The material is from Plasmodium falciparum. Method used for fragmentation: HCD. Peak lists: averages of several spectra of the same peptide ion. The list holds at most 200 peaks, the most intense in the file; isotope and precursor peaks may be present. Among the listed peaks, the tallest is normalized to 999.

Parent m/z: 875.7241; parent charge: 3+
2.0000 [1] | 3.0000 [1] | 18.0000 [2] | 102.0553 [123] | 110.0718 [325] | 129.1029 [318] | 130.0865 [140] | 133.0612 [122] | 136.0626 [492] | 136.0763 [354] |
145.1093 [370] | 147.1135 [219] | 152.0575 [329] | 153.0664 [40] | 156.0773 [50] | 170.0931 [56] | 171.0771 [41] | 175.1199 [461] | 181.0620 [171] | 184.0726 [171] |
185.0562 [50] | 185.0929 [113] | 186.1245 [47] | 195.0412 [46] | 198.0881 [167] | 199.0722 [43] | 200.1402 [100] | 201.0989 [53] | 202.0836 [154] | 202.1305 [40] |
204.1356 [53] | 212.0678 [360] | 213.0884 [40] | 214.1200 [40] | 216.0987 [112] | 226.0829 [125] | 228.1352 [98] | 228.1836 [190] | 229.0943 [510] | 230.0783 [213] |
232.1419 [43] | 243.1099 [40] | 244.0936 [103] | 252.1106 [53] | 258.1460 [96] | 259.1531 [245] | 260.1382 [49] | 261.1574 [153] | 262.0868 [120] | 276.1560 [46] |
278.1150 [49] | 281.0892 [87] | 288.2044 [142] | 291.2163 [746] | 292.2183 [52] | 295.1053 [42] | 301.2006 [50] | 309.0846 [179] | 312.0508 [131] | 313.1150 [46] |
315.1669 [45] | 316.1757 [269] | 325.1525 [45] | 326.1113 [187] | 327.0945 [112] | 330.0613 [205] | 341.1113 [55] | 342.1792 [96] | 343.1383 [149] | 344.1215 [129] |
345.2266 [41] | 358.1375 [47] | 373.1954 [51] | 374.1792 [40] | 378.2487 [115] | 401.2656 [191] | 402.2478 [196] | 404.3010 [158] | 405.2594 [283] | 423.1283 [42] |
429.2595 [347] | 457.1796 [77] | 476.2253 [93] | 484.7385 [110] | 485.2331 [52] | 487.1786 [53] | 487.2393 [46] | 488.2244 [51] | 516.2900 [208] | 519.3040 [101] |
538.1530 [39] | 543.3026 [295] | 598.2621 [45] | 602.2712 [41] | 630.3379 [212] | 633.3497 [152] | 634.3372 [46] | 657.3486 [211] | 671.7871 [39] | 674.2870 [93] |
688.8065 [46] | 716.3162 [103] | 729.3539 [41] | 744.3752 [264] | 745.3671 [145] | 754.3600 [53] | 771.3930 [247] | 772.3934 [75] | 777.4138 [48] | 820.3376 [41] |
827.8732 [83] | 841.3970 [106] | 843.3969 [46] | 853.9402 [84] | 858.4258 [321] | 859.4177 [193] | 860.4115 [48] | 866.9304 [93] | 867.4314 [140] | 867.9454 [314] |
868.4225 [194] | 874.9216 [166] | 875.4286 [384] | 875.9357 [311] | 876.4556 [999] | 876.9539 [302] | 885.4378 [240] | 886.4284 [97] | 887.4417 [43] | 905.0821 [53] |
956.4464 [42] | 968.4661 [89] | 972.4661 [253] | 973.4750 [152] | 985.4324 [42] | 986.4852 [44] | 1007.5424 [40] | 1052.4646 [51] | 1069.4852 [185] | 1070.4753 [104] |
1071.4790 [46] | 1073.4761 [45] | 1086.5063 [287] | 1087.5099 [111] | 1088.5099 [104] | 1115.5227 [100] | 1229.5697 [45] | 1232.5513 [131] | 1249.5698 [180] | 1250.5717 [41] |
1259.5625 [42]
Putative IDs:
1. [+144.1021]-GNINNNNTENM[+15.9949]YNNNNNNNIR [0.99]
Chemical formula: C99[13C]3H161N38[15N]O41S; Monoisotopic mass: 2624.1504 Da; Share of listed intensity explained: 36%; Cleavages seen: 20 of 20; Order not fixed by the main ion series: none
Explained peaks: 175.12 is y(1), 145.11 is cleaved tag, 136.08 is imm. Y, 429.26 is b(3), 858.43 is y(7), 543.30 is b(4), 1086.51 is y(9), 316.18 is b(2), 744.38 is y(6), 972.47 is y(8), 771.39 is b(6), 885.44 is b(7), 630.34 is y(5), 657.35 is b(5), 516.29 is y(4), 402.25 is y(3), 859.42 is y(7) M+1, 401.27 is a(3), 1069.49 is y(9)-NH3, 1249.57 is y(10), 973.48 is y(8) M+1, 343.14 is NNN internal, 745.37 is y(6) M+1, 288.20 is y(2), 867.43 is b(7)-H2O, 1232.55 is y(10)-NH3, 102.06 is imm. E, 1087.51 is y(9) M+1, 841.40 is y(7)-NH3, 1070.48 is y(9)-NH3 M+1, 1088.51 is y(9) M+2, 1115.52 is b(9), 886.43 is b(7) M+1, 342.18 is NIN internal, 968.47 is b(8)-H2O, 457.18 is NNNN internal, 772.39 is b(6) M+1, 754.36 is b(6)-NH3, 860.41 is y(7) M+2, 1071.48 is y(9)-NH3 M+2, 1229.57 is b(10), 986.49 is b(8), 887.44 is b(7) M+2, 1250.57 is y(10) M+1, 202.13 is b(1)